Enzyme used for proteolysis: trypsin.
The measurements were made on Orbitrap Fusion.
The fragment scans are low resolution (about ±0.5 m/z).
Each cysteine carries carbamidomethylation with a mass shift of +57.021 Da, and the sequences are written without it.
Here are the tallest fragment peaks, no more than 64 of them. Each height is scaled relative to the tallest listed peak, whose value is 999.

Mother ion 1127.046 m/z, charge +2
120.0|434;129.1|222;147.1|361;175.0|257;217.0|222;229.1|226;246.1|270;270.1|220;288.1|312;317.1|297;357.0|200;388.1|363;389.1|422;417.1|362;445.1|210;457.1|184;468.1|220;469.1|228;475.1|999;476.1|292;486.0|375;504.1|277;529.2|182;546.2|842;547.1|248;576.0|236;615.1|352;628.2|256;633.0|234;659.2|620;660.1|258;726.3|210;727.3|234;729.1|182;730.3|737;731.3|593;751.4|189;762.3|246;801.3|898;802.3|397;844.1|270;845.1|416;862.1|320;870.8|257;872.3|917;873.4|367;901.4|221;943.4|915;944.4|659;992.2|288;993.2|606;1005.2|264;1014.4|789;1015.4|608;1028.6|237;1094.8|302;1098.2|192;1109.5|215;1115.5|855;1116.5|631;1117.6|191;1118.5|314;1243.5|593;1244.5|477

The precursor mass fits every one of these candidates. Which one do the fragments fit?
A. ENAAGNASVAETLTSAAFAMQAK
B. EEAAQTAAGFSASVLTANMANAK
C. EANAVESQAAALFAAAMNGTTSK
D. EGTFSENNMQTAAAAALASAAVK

Candidate D, EGTFSENNMQTAAAAALASAAVK.

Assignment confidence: 99%
Fragment assignments: 147.1 (y1) | 246.1 (y2) | 317.1 (y3) | 388.1 (y4) | 475.1 (y5) | 546.2 (y6) | 659.2 (y7) | 730.3 (y8) | 801.3 (y9) | 872.3 (y10) | 943.4 (y11) | 1014.4 (y12) | 1115.5 (y13) | 1243.5 (y14) | 288.1 (b3) | 457.1 (y5-H2O) | 529.2 (y6-NH3) | 270.1 (b3-H2O) | 504.1 (b5-H2O) | 633.0 (b6-H2O) | 862.1 (b8-NH3) | 992.2 (b9-H2O) | 993.2 (b9-NH3) | 120.0 (immonium F) | 476.1 (y5 isotope) | 547.1 (y6 isotope) | 660.1 (y7 isotope) | 802.3 (y9 isotope) | 873.4 (y10 isotope) | 944.4 (y11 isotope) | 1015.4 (y12 isotope) | 1116.5 (y13 isotope) | 1244.5 (y14 isotope)